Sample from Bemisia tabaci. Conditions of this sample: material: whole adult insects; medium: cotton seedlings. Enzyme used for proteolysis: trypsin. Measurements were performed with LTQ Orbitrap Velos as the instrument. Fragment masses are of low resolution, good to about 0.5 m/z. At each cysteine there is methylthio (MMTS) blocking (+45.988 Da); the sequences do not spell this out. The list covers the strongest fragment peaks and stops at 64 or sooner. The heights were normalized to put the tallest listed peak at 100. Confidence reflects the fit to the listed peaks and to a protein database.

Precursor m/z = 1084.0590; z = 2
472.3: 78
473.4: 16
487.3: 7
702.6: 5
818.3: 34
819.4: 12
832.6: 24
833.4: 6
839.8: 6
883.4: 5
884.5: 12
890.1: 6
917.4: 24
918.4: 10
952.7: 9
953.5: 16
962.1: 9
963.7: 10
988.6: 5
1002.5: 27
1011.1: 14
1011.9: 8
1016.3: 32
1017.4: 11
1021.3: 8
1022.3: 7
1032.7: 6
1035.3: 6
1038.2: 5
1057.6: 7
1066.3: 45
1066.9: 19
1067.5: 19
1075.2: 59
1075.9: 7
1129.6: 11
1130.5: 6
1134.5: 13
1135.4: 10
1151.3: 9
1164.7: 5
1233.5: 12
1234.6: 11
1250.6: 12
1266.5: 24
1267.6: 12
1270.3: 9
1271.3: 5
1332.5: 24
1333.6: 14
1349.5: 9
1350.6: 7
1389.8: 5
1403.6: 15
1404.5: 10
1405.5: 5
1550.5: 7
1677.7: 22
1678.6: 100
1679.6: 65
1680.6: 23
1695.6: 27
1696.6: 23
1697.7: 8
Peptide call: QIFDLFHHIVVGSSDPEVK, probability 0.99
PTMs: none | Elemental formula: C100H151N25O29 | Theoretical neutral mass: 2166.1110 Da | Error: -3.5 ppm | Matched intensity: 76% | Bond coverage: 11 of 18 | Source protein: Pseudouridine-5'-phosphatase (BEMITA_LOCUS11758, A0A9P0AJV4) | Residues: 128-146 | Organism: Bemisia tabaci | Observed mass: 2166.103 Da | Stretches of unproven order: Q1-I2, G12-D15, P16-K19
Marked peaks: 472.3 y(4) | 818.3 y(8) | 917.4 y(9) | 1016.3 y(10) | 1129.6 y(11) | 1266.5 y(12) | 1403.6 y(13) | 702.6 y(13)++ | 1550.5 y(14) | 832.6 y(15)++ | 890.1 y(16)++ | 963.7 y(17)++ | 1038.2 b(8) | 1151.3 b(9) | 1250.6 b(10) | 1349.5 b(11) | 1695.6 b(15) | 883.4 b(7)-H2O | 884.5 b(7)-NH3 | 1021.3 b(8)-NH3 | 1134.5 b(9)-NH3 | 1233.5 b(10)-NH3 | 1332.5 b(11)-NH3 | 1389.8 b(12)-NH3 | 1677.7 b(15)-H2O | 1678.6 b(15)-NH3 | 1011.1 b(18)++ or y(18)-H2O++ | 1075.2 parent-H2O++ | 473.4 y(4) isotope | 819.4 y(8) isotope | 918.4 y(9) isotope | 1017.4 y(10) isotope | 1022.3 b(8)-NH3 isotope | 1130.5 y(11) isotope | 1135.4 b(9)-NH3 isotope | 1234.6 b(10)-NH3 isotope | 1267.6 y(12) isotope | 1333.6 b(11)-NH3 isotope | 1350.6 b(11) isotope | 1404.5 y(13) isotope | 1679.6 b(15)-NH3 isotope | 1696.6 b(15) isotope